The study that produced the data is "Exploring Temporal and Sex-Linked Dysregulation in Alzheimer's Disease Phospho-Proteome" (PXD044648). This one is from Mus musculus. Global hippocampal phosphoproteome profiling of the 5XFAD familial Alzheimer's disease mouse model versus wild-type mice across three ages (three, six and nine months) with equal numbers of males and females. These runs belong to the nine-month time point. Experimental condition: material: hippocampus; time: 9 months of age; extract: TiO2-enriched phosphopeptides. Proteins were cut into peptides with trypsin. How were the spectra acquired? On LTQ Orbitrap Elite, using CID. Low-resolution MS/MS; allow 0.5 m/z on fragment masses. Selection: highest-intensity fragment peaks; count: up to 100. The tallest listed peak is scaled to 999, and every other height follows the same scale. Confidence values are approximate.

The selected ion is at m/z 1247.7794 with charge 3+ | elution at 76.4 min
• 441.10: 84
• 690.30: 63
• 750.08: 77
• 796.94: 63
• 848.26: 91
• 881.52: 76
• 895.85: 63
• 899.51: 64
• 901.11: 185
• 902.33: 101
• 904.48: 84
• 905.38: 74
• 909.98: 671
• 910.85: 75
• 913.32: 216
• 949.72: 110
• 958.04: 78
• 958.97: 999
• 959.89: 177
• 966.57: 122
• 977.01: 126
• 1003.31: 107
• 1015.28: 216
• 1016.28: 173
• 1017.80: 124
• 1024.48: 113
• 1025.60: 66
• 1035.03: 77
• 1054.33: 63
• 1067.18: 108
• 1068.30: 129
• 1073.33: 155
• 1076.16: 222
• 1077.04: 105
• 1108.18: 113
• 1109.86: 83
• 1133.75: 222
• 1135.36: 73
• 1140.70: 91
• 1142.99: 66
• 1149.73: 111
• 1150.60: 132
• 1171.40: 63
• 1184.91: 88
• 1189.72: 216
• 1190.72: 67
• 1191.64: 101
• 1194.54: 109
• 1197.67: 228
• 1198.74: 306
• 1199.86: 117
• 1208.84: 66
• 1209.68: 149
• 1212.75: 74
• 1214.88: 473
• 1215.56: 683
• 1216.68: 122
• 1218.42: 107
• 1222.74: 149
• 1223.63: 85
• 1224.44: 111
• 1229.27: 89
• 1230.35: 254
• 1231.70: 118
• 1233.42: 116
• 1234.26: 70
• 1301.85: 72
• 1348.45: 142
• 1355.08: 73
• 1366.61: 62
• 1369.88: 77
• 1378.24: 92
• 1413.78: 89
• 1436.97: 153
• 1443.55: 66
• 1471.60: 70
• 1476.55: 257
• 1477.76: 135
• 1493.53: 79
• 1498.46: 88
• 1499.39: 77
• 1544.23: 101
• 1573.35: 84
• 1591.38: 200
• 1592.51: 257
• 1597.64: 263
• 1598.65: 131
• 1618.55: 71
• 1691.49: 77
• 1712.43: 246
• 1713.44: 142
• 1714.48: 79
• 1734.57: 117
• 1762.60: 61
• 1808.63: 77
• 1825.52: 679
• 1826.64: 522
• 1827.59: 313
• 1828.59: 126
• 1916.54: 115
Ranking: {"FSEMMDHM[+15.9949]GGDEDVDLPEVDGADDDSQDS[+79.9663]DDEK": 0.50, "FSEM[+15.9949]MDHMGGDEDVDLPEVDGADDDSQDS[+79.9663]DDEK": 0.20, "FSEMM[+15.9949]DHMGGDEDVDLPEVDGADDDSQDS[+79.9663]DDEK": 0.20, "FSEMM[+15.9949]DHMGGDEDVDLPEVDGADDDS[+79.9663]QDSDDEK": 0.05}
The fragments leave the site open.
Taxon: Mus musculus
Peak assignments (top candidate):
| m/z | ion |
|---|---|
| 690.30 | y6-H3PO4 |
| 796.94 | y15-H3PO4²⁺ |
| 904.48 | b16-H2O²⁺ |
| 909.98 | y17-H3PO4²⁺ or y16²⁺ |
| 913.32 | b16²⁺ |
| 958.97 | y17²⁺ |
| 966.57 | y18-H3PO4²⁺ |
| 1003.31 | y8 |
| 1015.28 | y18²⁺ |
| 1054.33 | a9 |
| 1073.33 | y19²⁺ or y20-H3PO4²⁺ |
| 1076.16 | b19²⁺ |
| 1133.75 | b20²⁺ |
| 1135.36 | y10-H3PO4 |
| 1197.67 | b22²⁺ |
| 1198.74 | y32³⁺ |
| 1215.56 | p-H3PO4³⁺ |
| 1233.42 | y10 |
| 1234.26 | y10 13C |
| 1301.85 | y23²⁺ |
| 1348.45 | y11 |
| 1369.88 | b25²⁺ |
| 1413.78 | b26²⁺ |
| 1476.55 | y13 |
| 1493.53 | y14-H3PO4 |
| 1498.46 | b13 |
| 1499.39 | b13 13C |
| 1573.35 | y14-H2O |
| 1591.38 | y14 |
| 1592.51 | y15-H3PO4 |
| 1597.64 | b14 |
| 1598.65 | b14 13C |
| 1618.55 | b29²⁺ |
| 1712.43 | b15 |
| 1713.44 | b15 13C |
| 1825.52 | b16 |
| 1826.64 | b16 13C |
| 1916.54 | y17 |